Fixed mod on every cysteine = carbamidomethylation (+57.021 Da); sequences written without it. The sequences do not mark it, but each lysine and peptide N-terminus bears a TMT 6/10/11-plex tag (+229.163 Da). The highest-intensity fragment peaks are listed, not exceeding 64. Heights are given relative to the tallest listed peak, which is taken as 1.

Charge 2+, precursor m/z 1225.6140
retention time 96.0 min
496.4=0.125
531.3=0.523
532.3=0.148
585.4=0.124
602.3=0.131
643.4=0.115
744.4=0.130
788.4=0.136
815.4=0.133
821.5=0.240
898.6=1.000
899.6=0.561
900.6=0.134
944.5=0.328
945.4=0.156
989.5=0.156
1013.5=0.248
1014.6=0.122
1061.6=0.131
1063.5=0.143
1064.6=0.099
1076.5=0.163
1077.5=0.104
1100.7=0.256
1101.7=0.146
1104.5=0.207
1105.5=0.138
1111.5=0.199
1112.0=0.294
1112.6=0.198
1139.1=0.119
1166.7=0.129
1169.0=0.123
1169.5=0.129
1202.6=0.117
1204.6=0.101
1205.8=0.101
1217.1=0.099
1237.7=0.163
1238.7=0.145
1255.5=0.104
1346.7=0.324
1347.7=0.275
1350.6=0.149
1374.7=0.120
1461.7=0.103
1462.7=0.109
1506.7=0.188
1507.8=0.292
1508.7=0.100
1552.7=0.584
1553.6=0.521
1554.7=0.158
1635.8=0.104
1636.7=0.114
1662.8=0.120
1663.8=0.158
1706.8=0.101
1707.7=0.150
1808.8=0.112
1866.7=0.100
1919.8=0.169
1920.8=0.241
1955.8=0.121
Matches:
* HEFTAECPSVLELGFETVR (confidence 99%)
Modified residues: only the fixed ones
Elemental formula: C106[13C]4H169N26[15N]O34S
Calculated monoisotopic mass: 2449.2151 Da
Precursor error: -0.7 ppm
Precursor neutral mass: 2449.213 Da
Stretches of unproven order: H1-E2, P8-V10, L11-E12, L13-R19
Identified fragments: 496.4 is b2 | 643.4 is b3 | 744.4 is b4 | 815.4 is b5 | 821.5 is y7 | 944.5 is b6 | 945.4 is b6 M+1 | 1063.5 is y9 | 1064.6 is y9 M+1 | 1076.5 is a7 | 1104.5 is b7 | 1105.5 is b7 M+1 | 1346.7 is y12 | 1347.7 is y12 M+1 | 1506.7 is y13 | 1635.8 is y14 | 1636.7 is y14 M+1 | 1706.8 is y15

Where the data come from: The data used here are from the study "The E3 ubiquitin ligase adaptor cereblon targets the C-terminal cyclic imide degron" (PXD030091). Species in the dataset: Homo sapiens and Bos taurus. Sample details: material: eye lens; extract: tryptic peptides, high-pH reversed-phase fraction; fraction: 4. The protease used was trypsin. Instrument: Orbitrap Fusion Lumos; fragmentation: CID. Expect fragment mass errors of up to 0.5 m/z.